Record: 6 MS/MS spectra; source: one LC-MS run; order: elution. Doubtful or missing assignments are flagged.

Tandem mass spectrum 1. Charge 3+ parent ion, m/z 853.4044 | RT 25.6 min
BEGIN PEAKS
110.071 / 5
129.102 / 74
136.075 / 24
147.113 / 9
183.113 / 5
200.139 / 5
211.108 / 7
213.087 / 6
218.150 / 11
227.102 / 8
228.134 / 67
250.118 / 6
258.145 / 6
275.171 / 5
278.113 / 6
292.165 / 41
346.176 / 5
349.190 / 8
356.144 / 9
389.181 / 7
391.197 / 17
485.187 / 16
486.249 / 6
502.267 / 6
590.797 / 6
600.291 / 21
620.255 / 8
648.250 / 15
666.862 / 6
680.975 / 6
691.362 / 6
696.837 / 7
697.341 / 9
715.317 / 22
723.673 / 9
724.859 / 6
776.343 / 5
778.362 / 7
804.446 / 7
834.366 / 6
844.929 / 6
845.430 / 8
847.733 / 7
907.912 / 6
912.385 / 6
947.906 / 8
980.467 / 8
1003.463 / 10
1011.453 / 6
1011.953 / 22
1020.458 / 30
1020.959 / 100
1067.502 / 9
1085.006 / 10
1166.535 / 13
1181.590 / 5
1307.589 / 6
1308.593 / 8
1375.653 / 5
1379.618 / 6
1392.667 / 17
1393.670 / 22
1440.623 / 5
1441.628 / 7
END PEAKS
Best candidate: LNYKPEEEYPDLSKHN[Deamidated]NHMAK, 95%
PTMs: deamidation on N16
Calculated monoisotopic mass: 2557.1907 Da
Bonds covered: 14 of 20
From protein: Creatine kinase M-type (CKM, P06732)
Observed mass: 2557.191 Da
Residues whose order the peaks leave open: L1-N2, P5-E8, P10-D11, K14-H15
Marked peaks:
- 129.10: y1-H2O
- 228.13: b2
- 292.17: int(YK)
- 1020.46: y17 2+
- 136.08: Imm-Y
- 1393.67: y12 13C
- 715.32: y6
- 1011.95: y17-NH3 2+
- 600.29: y5
- 391.20: b3
- 1392.67: y12
- 485.19: int(PEEE)
- 648.25: int(PEEEY)
- 1166.54: b9
- 218.15: y2
- 1003.46: b8
- 1067.50: y9
- 697.34: y12 2+ 13C
- 147.11: y1
- 356.14: int(PEE)
- 349.19: y3
- 980.47: y8
- 227.10: int(PE)
- 211.11: b2-NH3
- 847.73: precursor-NH3 3+
- 696.84: y12 2+
- 778.36: y13 2+
- 590.80: y10 2+
- 250.12: int(NY-CO)
- 213.09: int(PD)
- 1011.45: y17-H2O 2+
- 486.25: y4
- 278.11: int(NY)
- 502.27: b4-NH3
- 200.14: a2
- 110.07: Imm-H

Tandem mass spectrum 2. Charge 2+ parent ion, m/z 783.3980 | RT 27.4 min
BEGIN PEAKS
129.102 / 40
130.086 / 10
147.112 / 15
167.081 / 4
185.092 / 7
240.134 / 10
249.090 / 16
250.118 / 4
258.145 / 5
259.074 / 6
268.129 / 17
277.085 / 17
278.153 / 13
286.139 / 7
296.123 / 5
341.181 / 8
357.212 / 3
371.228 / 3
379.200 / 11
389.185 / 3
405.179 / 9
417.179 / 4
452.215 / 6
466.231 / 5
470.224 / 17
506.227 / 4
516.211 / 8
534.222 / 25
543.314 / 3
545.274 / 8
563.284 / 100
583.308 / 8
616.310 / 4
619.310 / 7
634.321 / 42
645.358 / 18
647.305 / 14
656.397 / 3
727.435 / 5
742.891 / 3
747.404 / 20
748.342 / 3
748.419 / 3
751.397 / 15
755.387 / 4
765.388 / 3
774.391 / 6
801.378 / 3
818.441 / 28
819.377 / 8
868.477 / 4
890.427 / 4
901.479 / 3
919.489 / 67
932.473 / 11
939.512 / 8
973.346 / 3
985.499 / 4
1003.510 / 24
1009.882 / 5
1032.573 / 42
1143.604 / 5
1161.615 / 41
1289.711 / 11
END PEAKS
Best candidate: M[Oxidation]Q[Deamidated]KEITALAPSTMK, 99%
PTMs: oxidation on M1 and deamidation on Q2
Calculated monoisotopic mass: 1564.7841 Da
Bonds covered: 12 of 13
Observed mass: 1564.781 Da
Residues whose order the peaks leave open: M1-Q2
Marked peaks:
- 563.28: y5
- 919.49: y9
- 1032.57: y10
- 634.32: y6
- 1161.62: y11
- 129.10: y1-H2O
- 818.44: y8
- 534.22: b4
- 1003.51: b9
- 747.40: y7
- 645.36: y12 2+
- 268.13: int(PST-H2O)
- 277.09: b2
- 470.22: b4-CH4SO
- 249.09: a2
- 147.11: y1
- 751.40: precursor-CH4SO 2+
- 647.31: b5
- 278.15: y2
- 379.20: y3
- 1289.71: y12
- 932.47: b8
- 130.09: y1-NH3
- 405.18: b3
- 545.27: y5-H2O
- 341.18: b3-CH4SO
- 583.31: b5-CH4SO
- 516.21: b4-H2O
- 939.51: b9-CH4SO
- 619.31: a5
- 286.14: int(PST)
- 185.09: int(PS)
- 259.07: b2-H2O
- 774.39: precursor-H2O 2+
- 466.23: y4
- 1143.60: y11-H2O
- 258.15: int(Q[Deamidated]K)
- 985.50: b9-H2O
- 417.18: int(PSTM)
- 167.08: int(PS-H2O)
- 506.23: a4
- 868.48: b8-CH4SO
- 616.31: y6-H2O
- 755.39: b7-CH4SO
- 371.23: int(KEI)
- 901.48: y9-H2O
- 801.38: b7-H2O
- 357.21: int(TALA)

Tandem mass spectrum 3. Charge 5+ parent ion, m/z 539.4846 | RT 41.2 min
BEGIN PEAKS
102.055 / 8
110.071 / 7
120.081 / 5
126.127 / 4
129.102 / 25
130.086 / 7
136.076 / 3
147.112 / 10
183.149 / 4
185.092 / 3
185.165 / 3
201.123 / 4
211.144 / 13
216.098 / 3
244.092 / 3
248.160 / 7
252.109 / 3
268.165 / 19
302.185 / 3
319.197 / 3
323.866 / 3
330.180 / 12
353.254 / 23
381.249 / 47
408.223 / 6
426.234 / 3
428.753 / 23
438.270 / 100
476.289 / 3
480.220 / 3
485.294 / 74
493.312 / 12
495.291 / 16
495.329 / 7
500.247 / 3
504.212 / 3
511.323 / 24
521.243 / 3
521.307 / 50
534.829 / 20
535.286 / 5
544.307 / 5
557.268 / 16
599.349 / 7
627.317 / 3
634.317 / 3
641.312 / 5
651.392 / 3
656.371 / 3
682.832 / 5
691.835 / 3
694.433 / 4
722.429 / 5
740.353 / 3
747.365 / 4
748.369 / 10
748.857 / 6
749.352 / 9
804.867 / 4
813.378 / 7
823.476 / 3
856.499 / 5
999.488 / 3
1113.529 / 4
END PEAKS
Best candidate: SDKW[Trp->Kynurenin]IDIHNPATNEVIGRVPQATK, 85%
PTMs: oxidation to kynurenine on W4
Calculated monoisotopic mass: 2692.3933 Da
Bonds covered: 14 of 23
From protein: Methylmalonate-semialdehyde/malonate-semialdehyde dehydrogenase [acylating], mitochondrial (ALDH6A1, Q02252)
Observed mass: 2692.387 Da
Residues whose order the peaks leave open: S1-I5, I7-H8, P10-A11, G17-V19, P20-Q21
Marked peaks:
- 485.29: y9 2+
- 129.10: y1-H2O
- 428.75: y8 2+
- 534.83: y10 2+
- 557.27: b9 2+
- 147.11: y1
- 749.35: b6
- 102.06: Imm-E
- 248.16: y2
- 110.07: Imm-H
- 599.35: y11 2+
- 130.09: y1-NH3
- 813.38: b14 2+
- 748.86: b13 2+
- 682.83: b12-H2O 2+
- 641.31: b11 2+
- 856.50: y8
- 544.31: y5
- 1113.53: b9
- 804.87: b14-NH3 2+
- 476.29: y9-H2O 2+
- 480.22: int(DIHN)
- 319.20: y3
- 999.49: b8
- 634.32: b5
- 500.25: b8 2+
- 656.37: y12 2+
- 323.87: y9 3+
- 504.21: b4-NH3
- 691.84: b12 2+

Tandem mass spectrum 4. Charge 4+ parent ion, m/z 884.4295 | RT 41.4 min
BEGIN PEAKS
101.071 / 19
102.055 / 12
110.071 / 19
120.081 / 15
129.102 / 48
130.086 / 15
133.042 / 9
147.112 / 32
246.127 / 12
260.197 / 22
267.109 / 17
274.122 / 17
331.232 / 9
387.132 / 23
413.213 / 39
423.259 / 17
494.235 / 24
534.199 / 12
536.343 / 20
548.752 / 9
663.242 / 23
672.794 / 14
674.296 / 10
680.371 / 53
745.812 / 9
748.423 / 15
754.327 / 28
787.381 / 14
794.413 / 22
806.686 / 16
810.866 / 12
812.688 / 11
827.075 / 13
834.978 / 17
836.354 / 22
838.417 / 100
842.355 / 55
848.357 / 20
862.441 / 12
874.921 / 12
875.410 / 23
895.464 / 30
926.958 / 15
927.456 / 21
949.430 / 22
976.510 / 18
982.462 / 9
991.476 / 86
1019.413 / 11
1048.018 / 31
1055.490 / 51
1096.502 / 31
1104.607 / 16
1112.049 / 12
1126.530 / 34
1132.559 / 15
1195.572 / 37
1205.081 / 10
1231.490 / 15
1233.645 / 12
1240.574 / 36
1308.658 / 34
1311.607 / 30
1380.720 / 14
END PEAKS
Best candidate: VQEHPASAEFVLKGETEELQANAC[Carbamidomethyl]TNPAVHEK picked at isotope +1, 99%
PTMs: carbamidomethylation on C24
Calculated monoisotopic mass: 3532.6893 Da
Bonds covered: 18 of 31
From protein: Ubiquinone biosynthesis O-methyltransferase, mitochondrial (COQ3, Q9NZJ6)
Observed mass: 3533.689 Da (M+1 peak)
Residues whose order the peaks leave open: V1-H4, P5-E9, K13-T16, P27-V29, H30-E31
Marked peaks:
- 991.48: b18 2+
- 680.37: y6
- 1055.49: y9
- 129.10: y1-H2O
- 413.21: y3
- 1195.57: b11
- 1240.57: y11
- 1308.66: b12
- 1126.53: y10
- 147.11: y1
- 1048.02: b19 2+
- 1096.50: b10
- 895.46: y8
- 1311.61: y12
- 494.24: b4
- 794.41: y7
- 949.43: b9
- 927.46: b17 2+ 13C
- 110.07: Imm-H
- 101.07: Imm-Q
- 267.11: int(EH)
- 130.09: y1-NH3
- 120.08: Imm-F
- 926.96: b17 2+
- 827.08: b23 3+
- 1112.05: b20 2+
- 862.44: b16 2+
- 102.06: Imm-E
- 548.75: b10 2+
- 982.46: b18-H2O 2+
- 133.04: Imm-C(cam)

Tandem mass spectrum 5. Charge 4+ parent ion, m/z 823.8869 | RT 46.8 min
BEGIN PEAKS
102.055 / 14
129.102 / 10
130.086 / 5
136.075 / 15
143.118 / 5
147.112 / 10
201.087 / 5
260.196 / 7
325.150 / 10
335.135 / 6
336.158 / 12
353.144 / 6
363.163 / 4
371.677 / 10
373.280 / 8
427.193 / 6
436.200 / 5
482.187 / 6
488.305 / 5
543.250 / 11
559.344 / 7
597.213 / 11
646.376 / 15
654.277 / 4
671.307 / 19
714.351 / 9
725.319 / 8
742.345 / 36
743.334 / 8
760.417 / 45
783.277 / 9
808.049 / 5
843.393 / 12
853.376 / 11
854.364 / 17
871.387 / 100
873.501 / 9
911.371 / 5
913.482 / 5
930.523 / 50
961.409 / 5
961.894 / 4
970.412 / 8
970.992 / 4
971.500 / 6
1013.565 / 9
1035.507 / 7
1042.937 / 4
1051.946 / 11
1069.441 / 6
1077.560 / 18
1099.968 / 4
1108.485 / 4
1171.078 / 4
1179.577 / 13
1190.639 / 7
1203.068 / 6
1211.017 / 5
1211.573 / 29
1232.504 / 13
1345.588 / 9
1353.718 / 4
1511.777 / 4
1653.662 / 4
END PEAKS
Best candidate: QREEQAEPD[Dehydrated]GTEDADKSAYLM[Oxidation]GLNSADLLK, 55%; QREEQAEPDGT[Dehydrated]EDADKSAYLM[Oxidation]GLNSADLLK, 25%
Observed mass: 3291.518 Da
Marked peaks for the first candidate:
- 871.39: b7
- 930.52: y9
- 760.42: y7
- 742.35: b6
- 1211.57: y23 2+
- 671.31: b5
- 1077.56: y10
- 854.36: b7-NH3
- 136.08: Imm-Y
- 646.38: y6
- 102.06: Imm-E
- 1179.58: y23-CH4SO 2+
- 843.39: a7
- 336.16: b5 2+
- 543.25: b4
- 1051.95: b19 2+
- 853.38: b7-H2O
- 597.21: int(PD[Dehydrated]GTED)
- 147.11: y1
- 371.68: b6 2+
- 129.10: y1-H2O
- 714.35: a6
- 873.50: y8
- 1013.57: y10-CH4SO
- 970.41: b18 2+
- 373.28: y3
- 725.32: b6-NH3
- 260.20: y2
- 1190.64: y11
- 559.34: y5
- 1035.51: y19 2+
- 971.50: y18 2+ 13C
- 482.19: int(PD[Dehydrated]GTE)
- 427.19: b7-H2O 2+
- 353.14: int(PD[Dehydrated]GT)
- 1203.07: y23-NH3 2+
- 436.20: b7 2+
- 201.09: int(AE)
- 488.31: y4
- 130.09: y1-NH3
- 808.05: y23 3+
- 961.41: b18-H2O 2+
- 654.28: b5-NH3
- 970.99: y18 2+
- 1108.49: b20 2+
- 1653.66: b15
- 363.16: b6-NH3 2+
- 1511.78: y14
- 1099.97: b20-NH3 2+
- 1042.94: b19-H2O 2+
- 961.89: b18-NH3 2+

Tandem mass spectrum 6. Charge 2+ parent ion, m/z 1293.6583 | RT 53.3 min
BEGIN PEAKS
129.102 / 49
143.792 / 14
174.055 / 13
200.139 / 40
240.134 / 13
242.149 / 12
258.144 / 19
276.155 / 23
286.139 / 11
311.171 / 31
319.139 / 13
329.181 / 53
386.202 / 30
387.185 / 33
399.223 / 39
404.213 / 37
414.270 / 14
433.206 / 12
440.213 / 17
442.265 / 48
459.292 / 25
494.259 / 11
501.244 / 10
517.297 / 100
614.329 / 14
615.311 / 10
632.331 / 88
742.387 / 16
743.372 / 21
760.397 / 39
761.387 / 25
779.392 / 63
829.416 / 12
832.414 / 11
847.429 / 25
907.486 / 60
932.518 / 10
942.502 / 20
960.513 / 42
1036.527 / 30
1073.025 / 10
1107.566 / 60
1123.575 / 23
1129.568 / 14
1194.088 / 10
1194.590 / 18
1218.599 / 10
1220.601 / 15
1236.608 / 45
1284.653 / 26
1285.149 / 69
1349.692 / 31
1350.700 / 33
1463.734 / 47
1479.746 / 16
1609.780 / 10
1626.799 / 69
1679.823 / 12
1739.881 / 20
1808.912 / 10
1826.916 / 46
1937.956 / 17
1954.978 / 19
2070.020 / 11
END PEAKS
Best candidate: AKELW[Trp->Kynurenin]QSIYNLEAEKFDLQEK, 90%
PTMs: oxidation to kynurenine on W5
Calculated monoisotopic mass: 2585.3013 Da
Bonds covered: 18 of 20
From protein: Troponin T, cardiac muscle (TNNT2, P45379)
Observed mass: 2585.302 Da
Residues whose order the peaks leave open: A1-K2, W5-Q6
Marked peaks:
- 517.30: y4
- 1626.80: y13
- 1285.15: precursor-NH3 2+
- 779.39: y6
- 1107.57: y9
- 907.49: y7
- 329.18: b3
- 129.10: y1-H2O
- 442.27: b4
- 1463.73: y12
- 1826.92: y15
- 1236.61: y10
- 960.51: b8
- 200.14: b2
- 760.40: b6
- 404.21: y3
- 1350.70: b11
- 387.19: y3-NH3
- 311.17: b3-H2O
- 1349.69: y11
- 1036.53: y8
- 386.20: y3-H2O
- 1284.65: precursor-H2O 2+
- 761.39: y6-H2O
- 847.43: b7
- 276.16: y2
- 1123.58: b9
- 743.37: b6-NH3
- 1739.88: y14
- 942.50: b8-H2O
- 1954.98: b16
- 258.14: y2-H2O
- 1194.59: y19 2+ 13C
- 1937.96: b16-NH3
- 742.39: b6-H2O
- 1479.75: b12
- 1220.60: b20 2+
- 1129.57: y18 2+
- 614.33: b5-H2O
- 414.27: a4
- 319.14: int(W[Trp->Kynurenin]Q)
- 433.21: int(ELW[Trp->Kynurenin])
- 242.15: int(LQ)
- 1679.82: b14
- 829.42: b7-H2O
- 2070.02: b17
- 1808.91: y15-H2O
- 1218.60: y10-H2O
- 932.52: a8
- 1609.78: y13-NH3
- 1073.03: y17 2+
- 615.31: b5-NH3
- 1194.09: y19 2+

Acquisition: Species: Homo sapiens. Recorded for this sample: material: right atrium biopsy; clinical group: mitral valve regurgitation; fraction: 3. Enzymatic digestion was performed using trypsin. Instrument: Q Exactive; fragmentation: HCD.